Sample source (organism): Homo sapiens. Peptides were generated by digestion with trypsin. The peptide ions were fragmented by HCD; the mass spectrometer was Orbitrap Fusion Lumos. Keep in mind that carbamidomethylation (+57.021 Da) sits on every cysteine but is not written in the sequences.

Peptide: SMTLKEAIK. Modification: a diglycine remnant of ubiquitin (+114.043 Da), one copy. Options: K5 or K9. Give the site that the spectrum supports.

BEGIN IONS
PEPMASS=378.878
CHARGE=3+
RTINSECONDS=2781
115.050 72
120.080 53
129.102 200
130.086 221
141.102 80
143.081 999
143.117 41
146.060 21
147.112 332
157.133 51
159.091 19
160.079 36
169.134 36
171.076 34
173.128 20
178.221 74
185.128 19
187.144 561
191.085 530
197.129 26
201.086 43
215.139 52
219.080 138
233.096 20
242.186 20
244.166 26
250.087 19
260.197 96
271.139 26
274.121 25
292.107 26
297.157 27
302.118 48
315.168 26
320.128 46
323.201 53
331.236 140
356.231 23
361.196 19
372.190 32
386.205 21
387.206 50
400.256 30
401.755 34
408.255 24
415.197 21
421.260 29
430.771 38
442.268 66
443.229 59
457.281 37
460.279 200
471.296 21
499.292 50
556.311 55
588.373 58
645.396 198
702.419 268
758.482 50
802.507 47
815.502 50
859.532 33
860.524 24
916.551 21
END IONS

The site of modification is K5; the peptide is SMTLK(+114.04)EAIK. The evidence from y1 at 147.112, y3 at 331.236 and y4 at 460.279 fits K5 and not K9.

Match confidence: near certain
Assignments: 129.102 y1-H2O; 130.086 y1-NH3; 147.112 y1; 191.085 a2; 219.080 b2; 242.186 y2-H2O; 260.197 y2; 302.118 b3-H2O; 320.128 b3; 331.236 y3; 408.255 y6 2+; 442.268 y4-H2O; 443.229 int. K(+114.04)EA; 457.281 int. TLK(+114.04); 460.279 y4; 556.311 int. LK(+114.04)EA; 702.419 y5; 815.502 y6; 916.551 y7